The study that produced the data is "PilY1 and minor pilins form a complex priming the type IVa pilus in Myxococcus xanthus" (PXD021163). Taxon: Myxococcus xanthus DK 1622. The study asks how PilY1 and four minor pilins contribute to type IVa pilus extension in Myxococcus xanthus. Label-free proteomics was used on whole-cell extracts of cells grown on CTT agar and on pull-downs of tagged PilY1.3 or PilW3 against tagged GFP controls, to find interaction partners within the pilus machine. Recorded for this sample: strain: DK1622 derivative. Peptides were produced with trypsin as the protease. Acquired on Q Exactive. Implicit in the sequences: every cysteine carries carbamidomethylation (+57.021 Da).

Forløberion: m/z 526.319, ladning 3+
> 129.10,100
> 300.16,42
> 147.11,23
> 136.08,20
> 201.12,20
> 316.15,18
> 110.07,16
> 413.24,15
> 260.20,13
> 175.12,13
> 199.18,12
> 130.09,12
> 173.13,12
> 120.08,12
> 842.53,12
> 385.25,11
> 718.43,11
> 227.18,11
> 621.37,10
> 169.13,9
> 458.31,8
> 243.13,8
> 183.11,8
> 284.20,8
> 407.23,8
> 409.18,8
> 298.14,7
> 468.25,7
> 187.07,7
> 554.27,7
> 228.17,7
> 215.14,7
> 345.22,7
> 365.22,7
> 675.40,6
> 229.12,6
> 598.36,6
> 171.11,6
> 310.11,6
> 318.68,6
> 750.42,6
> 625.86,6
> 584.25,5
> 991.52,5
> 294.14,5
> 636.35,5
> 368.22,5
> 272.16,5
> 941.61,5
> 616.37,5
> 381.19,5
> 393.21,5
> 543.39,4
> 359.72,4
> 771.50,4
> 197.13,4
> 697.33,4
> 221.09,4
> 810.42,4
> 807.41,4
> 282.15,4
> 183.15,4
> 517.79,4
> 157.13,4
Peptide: VKVN[+0.9840]GHVAEVLAVLK
Confidence: 95%
Modified residues: deamidation on N4
Molecular formula: C72H125N19O20
Calculated mass: 1575.9348 Da
Explained intensity: 49%
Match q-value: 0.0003
Source protein: thioredoxin-dependent peroxiredoxin (MXAN_6624, Q1CXY1)
Residues: 139-153
Taxon: Myxococcus xanthus
Precursor neutral mass: 1575.935 Da
Annotation:
y1-18: 129.10
internal-VAE: 300.16
y1: 147.11
H immonium: 110.07
internal-AEVL: 413.24
y2: 260.20
y1-17: 130.09
y8: 842.53
internal-VLA: 284.20
internal-VN[+0.9840]GH: 409.18
b9^2: 468.25
b2: 228.17
y13^2: 675.40
internal-N[+0.9840]GH: 310.11
b6^2: 318.68
y12^2: 625.86
b6: 636.35
y9: 941.61
y5: 543.39
y7: 771.50
internal-VAE-18: 282.15
b10^2: 517.79